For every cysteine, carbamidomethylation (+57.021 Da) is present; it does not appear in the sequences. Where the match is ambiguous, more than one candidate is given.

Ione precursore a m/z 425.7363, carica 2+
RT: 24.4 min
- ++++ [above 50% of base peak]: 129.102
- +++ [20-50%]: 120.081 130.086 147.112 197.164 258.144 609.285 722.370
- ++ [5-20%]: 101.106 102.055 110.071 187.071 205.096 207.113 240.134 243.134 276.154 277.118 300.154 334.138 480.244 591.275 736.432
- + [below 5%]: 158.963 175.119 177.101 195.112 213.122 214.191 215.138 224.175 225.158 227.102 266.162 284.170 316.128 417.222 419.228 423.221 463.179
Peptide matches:
1) KIEGFEK, 95%
Chemical formula: C39H63N9O12
Theoretical neutral mass: 849.4596 Da
Precursor mass error: -1.8 ppm
Share of listed intensity explained: 83%
Cleavages seen: 6 of 6
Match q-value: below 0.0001
Precursor neutral mass: 849.458 Da
Residues whose order the peaks leave open: none
Marked peaks: a1 101.106, imm E 102.055, imm F 120.081, y1-18 129.102, y1-17 130.086, y1 147.112, internal GF-28 177.101, internal EG 187.071, internal GF 205.096, a2 214.191, internal IE-28 215.138, b2-18 224.175, b2-17 225.158, internal IE 243.134, y2-18 258.144, y2 276.154, internal FE 277.118, internal IEG 300.154, internal EGF-18 316.128, internal EGF 334.138, parent-17^2 417.222, y3 423.221, internal EGFE 463.179, y4 480.244, y5-18 591.275, y5 609.285, y6 722.370

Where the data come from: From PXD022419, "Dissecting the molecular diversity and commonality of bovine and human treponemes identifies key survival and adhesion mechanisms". Recorded for this sample: material: cell pellet. The protein sample was treated with trypsin for digestion. Data were collected on Q Exactive.